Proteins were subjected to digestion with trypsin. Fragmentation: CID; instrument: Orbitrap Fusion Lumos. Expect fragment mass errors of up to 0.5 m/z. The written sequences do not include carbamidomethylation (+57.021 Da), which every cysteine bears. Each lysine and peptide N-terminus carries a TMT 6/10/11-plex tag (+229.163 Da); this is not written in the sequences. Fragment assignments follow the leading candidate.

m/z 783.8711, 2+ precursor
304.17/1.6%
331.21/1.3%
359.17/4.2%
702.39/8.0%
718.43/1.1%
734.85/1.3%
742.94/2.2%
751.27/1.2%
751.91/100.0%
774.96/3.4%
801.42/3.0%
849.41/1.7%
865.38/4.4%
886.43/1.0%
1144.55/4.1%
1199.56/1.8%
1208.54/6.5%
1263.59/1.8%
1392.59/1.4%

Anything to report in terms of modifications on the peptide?
Yes, report oxidation on M8.

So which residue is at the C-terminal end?
R, arginine.

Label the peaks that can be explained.
y2 +ER 304.17
y7 865.38
y10 +PMD 1208.54
b1 +E 359.17
b4 +PMD 702.39
b6 +LA 886.43
b9 +TM(ox)E 1263.59
b10 +E 1392.59
a1 331.21
p-18^2+ 774.96

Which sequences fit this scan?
{"EPMDLATM(ox)EER": "probable"}